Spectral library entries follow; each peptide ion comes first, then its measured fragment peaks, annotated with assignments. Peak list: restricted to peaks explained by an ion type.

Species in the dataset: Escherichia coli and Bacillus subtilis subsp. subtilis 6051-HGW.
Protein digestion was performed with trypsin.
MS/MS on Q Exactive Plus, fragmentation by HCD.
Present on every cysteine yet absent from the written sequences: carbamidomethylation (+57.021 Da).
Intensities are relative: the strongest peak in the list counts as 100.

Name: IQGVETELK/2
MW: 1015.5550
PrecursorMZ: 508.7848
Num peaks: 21
72.081 5 Imm-V
84.045 1 Imm-E-18
84.081 2 Imm-K-17
86.097 100 Imm-L/I
102.055 1 Imm-E
129.102 6 y1-18
147.113 7 y1
225.123 14 b2-17
242.150 12 b2
260.196 9 y2
299.172 2 b3
443.237 14 y8-18^2+
443.730 1 y8-17^2+
452.243 1 y8^2+
490.286 8 y4
601.318 2 y5-18
611.301 1 b6-17
619.328 7 y5
718.396 2 y6
775.420 37 y7
886.448 2 y8-17
Estimated confidence: 99%

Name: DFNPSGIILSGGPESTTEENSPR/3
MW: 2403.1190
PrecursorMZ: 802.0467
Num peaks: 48
175.118 6 y1
185.092 6 internal PS
199.108 11 internal PE-28
199.181 10 internal II-28
212.103 7 internal NP
227.102 34 internal PE
227.176 8 internal II
235.107 100 a2
242.113 10 internal PSG
262.119 7 internal FN
263.102 35 b2
272.171 29 y2
284.123 10 internal GPE
314.135 9 internal PES
355.197 33 internal PSGI
359.204 27 y3
377.144 22 b3
428.179 13 internal ENSP
468.282 26 internal PSGII
473.246 29 y4
581.366 17 internal PSGIIL
602.289 41 y5
614.777 13 y11-18^2+
618.252 9 b6
623.780 42 y11^2+
652.285 9 y12^2+
680.805 6 y13^2+
713.322 9 b7-18
714.311 22 b7-17
724.317 10 y14^2+
731.333 84 b7
780.861 6 y15^2+
827.393 10 b8-17
832.378 67 y7
837.406 8 y16^2+
844.418 21 b8
933.426 51 y8
957.508 8 b9
1014.501 13 y20^2+
1020.458 69 y9
1149.499 14 y10
1246.553 36 y11
1303.570 18 y12
1360.599 27 y13
1429.623 8 y14-18
1447.630 30 y14
1560.707 15 y15
1673.798 8 b17
Estimated confidence: 99%